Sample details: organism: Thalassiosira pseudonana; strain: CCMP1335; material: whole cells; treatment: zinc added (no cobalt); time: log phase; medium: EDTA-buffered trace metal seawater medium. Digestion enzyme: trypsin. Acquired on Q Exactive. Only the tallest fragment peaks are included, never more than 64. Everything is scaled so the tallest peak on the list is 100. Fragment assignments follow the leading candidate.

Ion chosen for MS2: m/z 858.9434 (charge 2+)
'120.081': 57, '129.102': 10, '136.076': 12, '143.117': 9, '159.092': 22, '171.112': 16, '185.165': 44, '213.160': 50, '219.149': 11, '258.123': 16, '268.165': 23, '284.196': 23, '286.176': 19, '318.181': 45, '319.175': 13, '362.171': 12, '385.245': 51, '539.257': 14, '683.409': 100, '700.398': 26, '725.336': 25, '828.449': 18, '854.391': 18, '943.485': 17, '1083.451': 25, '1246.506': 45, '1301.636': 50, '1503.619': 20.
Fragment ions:
  700.40 y6
  828.45 y7
  943.49 y8
  171.11 b2
  318.18 b3
  143.12 a2
  362.17 FVD internal
  120.08 immonium F
Proposed peptide: AVFVDELDQPESVLR (high, 90%)
PTMs: none
Bonds covered: 5 of 14
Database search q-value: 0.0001
Protein: phosphoglucomutase (alpha-D-glucose-1,6-bisphosphate-dependent) (PGM2, B8C140)
Position in protein: 212-226
Neutral mass: 1715.872 Da
Residues whose order the peaks leave open: A1-V2, V4-L7, P10-R15
Further peaks fit a co-eluting peptide: LVAWYDNEWGYSGR/2 at m/z 858.39, with b2 213.16, b3 284.20, y3 319.18, y5 539.26, y6 725.34, y9 1083.45, y10 1246.51, y12 1503.62